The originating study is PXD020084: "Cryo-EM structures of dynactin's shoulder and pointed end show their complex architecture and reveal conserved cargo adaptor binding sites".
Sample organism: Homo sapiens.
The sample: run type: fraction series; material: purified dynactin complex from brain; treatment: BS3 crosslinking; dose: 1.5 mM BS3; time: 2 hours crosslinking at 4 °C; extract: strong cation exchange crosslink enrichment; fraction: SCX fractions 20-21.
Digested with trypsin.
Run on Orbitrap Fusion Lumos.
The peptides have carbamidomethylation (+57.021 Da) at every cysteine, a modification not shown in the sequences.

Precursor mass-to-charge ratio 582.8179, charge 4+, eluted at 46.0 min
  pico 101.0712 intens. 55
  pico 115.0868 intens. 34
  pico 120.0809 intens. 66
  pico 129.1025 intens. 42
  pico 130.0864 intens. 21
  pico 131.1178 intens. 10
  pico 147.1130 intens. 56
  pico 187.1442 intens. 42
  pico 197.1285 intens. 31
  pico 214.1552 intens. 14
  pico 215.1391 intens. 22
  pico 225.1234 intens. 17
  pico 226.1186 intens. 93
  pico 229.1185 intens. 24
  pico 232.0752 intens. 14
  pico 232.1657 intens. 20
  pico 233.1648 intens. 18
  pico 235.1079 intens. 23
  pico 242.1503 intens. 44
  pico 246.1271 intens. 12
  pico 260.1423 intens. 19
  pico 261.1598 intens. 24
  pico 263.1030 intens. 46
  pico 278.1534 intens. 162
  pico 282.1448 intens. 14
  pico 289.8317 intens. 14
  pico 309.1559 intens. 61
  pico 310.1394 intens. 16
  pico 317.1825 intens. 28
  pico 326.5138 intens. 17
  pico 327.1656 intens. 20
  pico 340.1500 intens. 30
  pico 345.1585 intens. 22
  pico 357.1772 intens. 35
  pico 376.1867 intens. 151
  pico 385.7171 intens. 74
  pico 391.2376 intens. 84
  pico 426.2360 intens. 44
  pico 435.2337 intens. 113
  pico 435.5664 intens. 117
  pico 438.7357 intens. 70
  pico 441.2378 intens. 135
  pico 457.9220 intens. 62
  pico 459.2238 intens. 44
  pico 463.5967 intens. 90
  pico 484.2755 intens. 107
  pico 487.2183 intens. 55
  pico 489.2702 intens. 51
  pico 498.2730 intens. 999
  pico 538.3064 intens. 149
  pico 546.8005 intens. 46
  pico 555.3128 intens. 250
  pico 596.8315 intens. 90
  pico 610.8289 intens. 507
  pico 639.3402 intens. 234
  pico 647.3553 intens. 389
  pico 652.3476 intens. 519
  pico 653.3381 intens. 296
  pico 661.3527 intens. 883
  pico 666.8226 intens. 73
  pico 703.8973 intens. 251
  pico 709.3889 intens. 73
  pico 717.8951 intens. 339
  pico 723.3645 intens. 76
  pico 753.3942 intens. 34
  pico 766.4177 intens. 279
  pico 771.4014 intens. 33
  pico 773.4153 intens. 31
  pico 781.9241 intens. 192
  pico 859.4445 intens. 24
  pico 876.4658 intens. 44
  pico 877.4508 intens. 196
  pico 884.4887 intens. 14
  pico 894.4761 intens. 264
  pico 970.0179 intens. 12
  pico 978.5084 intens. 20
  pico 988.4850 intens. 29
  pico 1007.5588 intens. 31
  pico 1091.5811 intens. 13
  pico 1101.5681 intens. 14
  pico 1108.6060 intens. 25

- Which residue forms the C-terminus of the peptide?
  Lysine (K).

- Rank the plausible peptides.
  RVQTERPQPQTLQLDFLMK, probability 99%

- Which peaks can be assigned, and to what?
  101.07 [imm. Q] | 120.08 [b2-NH3++] | 129.10 [y1-H2O] | 130.09 [y1-NH3] | 147.11 [y1] | 187.14 [int(TL-CO)] | 197.13 [int(TL-H2O)] | 214.16 [int(LQ-CO)] | 215.14 [int(TL)] | 226.12 [int(PQ)] | 229.12 [int(LD)] | 233.16 [int(FL-CO)] | 235.11 [int(DF-CO)] | 242.15 [int(LQ)] | 260.14 [y2-H2O] | 261.16 [int(FL)] | 263.10 [int(DF)] | 278.15 [y2] | 289.83 [b7+++] | 309.16 [int(PQT-H2O)] | 327.17 [int(PQT)] | 357.18 [int(QLD)] | 376.19 [int(LDF)] | 385.72 [b6++] | 391.24 [y3] | 438.74 [y7-H2O++] | 441.24 [b11+++] | 489.27 [b8-H2O++] | 498.27 [b8++] | 538.31 [y4] | 546.80 [b9++] | 610.83 [b10++] | 652.35 [b11-H2O++] | 653.34 [y5] | 661.35 [b11++] | 717.90 [b12++] | 753.39 [b6-NH3] | 766.42 [y6] | 771.40 [y13-NH3++] | 773.42 [b13-NH3++] | 781.92 [b13++] | 876.47 [y7-H2O] | 877.45 [y7-NH3] | 894.48 [y7] | 978.51 [b8-NH3] | 1007.56 [y8] | 1091.58 [b18++] | 1108.61 [y9]